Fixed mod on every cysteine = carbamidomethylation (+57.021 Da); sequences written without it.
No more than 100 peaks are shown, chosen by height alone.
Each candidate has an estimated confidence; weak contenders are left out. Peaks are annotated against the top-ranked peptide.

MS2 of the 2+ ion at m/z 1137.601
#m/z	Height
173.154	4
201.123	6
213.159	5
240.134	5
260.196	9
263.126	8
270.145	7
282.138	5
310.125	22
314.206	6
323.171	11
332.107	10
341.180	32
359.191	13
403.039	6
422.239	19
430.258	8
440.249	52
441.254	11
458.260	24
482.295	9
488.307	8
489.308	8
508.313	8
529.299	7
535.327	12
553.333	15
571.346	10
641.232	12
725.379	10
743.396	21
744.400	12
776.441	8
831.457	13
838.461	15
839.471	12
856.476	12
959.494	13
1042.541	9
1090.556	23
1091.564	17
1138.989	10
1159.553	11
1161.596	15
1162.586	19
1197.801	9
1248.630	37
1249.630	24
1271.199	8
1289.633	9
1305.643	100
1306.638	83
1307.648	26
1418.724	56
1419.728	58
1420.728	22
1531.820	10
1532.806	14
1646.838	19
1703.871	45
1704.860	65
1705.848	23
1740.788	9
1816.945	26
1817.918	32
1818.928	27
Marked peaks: internal VT 201.123, internal VL 213.159, b3-H2O 240.134, y2 260.196, internal TVL 314.206, b4-H2O 341.180, b4 359.191, b5-H2O 440.249, b5-H2O M+1 441.254, b5 458.260, y4 488.307, b6-H2O 553.333, b6 571.346, b8-H2O 725.379, b8 743.396, b8 M+1 744.400, y7 831.457, b9-H2O 838.461, b9-H2O M+1 839.471, b9 856.476, y9 1090.556, y9 M+1 1091.564, y10 1161.596, y11 1248.630, y11 M+1 1249.630, y12 1305.643, y12 M+1 1306.638, y12 M+2 1307.648, y13 1418.724, y13 M+1 1419.728, y13 M+2 1420.728, y14 1531.820, y15 1646.838, y16 1703.871, y16 M+1 1704.860, y17 1816.945
Peptide candidates:
1) ASVTVLGDILGSAMQNTQDLLK, probability 0.99
Modifications: none
Theoretical neutral mass: 2273.1937 Da
Intensity explained: 72%
Bond coverage: 13 of 21
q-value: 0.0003
Species: Mus musculus
Neutral mass: 2273.187 Da
Stretches of unproven order: A1-T4, M14-Q15, N16-Q18, D19-L20, L21-K22

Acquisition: Organism of origin: Mus musculus. Sample details: material: cerebrospinal fluid; extract: ENRICH-iST bead enrichment. Digestion was done with trypsin. Spectrometer: Q Exactive.